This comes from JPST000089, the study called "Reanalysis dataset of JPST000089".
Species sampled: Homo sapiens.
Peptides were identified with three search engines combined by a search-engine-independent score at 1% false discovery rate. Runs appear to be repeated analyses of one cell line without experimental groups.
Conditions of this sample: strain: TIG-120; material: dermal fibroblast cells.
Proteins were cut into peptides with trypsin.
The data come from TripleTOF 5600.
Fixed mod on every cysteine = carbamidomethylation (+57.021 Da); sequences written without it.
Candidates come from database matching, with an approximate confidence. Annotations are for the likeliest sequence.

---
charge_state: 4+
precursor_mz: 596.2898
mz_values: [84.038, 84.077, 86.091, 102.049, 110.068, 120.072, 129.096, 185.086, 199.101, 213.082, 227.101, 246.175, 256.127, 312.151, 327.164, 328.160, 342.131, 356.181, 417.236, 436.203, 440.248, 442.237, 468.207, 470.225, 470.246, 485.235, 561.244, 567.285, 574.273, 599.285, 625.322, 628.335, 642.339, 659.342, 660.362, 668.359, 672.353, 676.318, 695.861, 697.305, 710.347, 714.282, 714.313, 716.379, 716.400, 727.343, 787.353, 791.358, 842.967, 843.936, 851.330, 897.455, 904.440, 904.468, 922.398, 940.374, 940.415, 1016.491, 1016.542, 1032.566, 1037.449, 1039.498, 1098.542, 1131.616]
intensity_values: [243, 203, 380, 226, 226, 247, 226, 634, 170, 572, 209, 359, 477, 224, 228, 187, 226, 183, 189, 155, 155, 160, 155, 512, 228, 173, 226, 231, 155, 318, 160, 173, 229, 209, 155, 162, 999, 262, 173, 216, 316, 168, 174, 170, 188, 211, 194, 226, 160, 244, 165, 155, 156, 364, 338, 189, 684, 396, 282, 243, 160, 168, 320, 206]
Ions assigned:
- 676.318: y5
- 791.358: y6
- 904.440: y7
- 1131.616: y9
- 672.353: y11++
- 470.225: b4
- 567.285: b5
- 940.374: b8
- 227.101: b2-NH3
Candidates:
1. KDPEPEDEVPDVKLDWEDVK 90%
Calculated mass: 2381.1275 Da
Precursor error: +1.1 ppm
Intensity explained: 18%
Bonds covered: 8 of 19
Taxon: Homo sapiens
Order taken from the database: K1-E4, E6-E8, P10-D11, V12-K13, W16-K20